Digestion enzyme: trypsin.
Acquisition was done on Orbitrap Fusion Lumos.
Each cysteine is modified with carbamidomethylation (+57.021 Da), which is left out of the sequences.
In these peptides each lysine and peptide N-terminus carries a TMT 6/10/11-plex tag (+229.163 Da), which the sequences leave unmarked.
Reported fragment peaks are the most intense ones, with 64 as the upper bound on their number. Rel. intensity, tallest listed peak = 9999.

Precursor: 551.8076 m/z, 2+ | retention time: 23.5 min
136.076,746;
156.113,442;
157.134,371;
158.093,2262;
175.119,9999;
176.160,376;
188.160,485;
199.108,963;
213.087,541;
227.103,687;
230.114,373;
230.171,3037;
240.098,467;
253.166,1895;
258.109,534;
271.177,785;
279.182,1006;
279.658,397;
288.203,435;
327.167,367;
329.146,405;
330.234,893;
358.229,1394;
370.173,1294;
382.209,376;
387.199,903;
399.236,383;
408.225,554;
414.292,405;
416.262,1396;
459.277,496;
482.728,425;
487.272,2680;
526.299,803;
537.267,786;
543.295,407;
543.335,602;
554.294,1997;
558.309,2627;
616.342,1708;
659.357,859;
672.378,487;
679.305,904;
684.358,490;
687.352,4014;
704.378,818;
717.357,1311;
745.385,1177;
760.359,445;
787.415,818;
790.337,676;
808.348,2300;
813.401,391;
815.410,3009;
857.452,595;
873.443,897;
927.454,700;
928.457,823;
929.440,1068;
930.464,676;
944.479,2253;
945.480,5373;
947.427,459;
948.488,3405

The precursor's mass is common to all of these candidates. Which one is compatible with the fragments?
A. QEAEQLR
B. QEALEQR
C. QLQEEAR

Best fit: A
How many b and y ions match? 10 for A, 6 for B and 4 for C.

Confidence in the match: confident, 99%
Marked peaks: 175.119 -> y1, 288.203 -> y2, 416.262 -> y3, 616.342 -> y5, 745.385 -> y6, 358.229 -> b1, 487.272 -> b2, 558.309 -> b3, 687.352 -> b4, 815.410 -> b5, 158.093 -> y1-NH3, 271.177 -> y2-NH3, 399.236 -> y3-NH3, 330.234 -> a1, 459.277 -> a2, 659.357 -> a4, 787.415 -> a5, 543.295 -> prec-NH3^2, 230.114 -> int EQ-CO, 240.098 -> int EQ-H2O, 258.109 -> int EQ, 329.146 -> int AEQ, 230.171 -> cleaved tag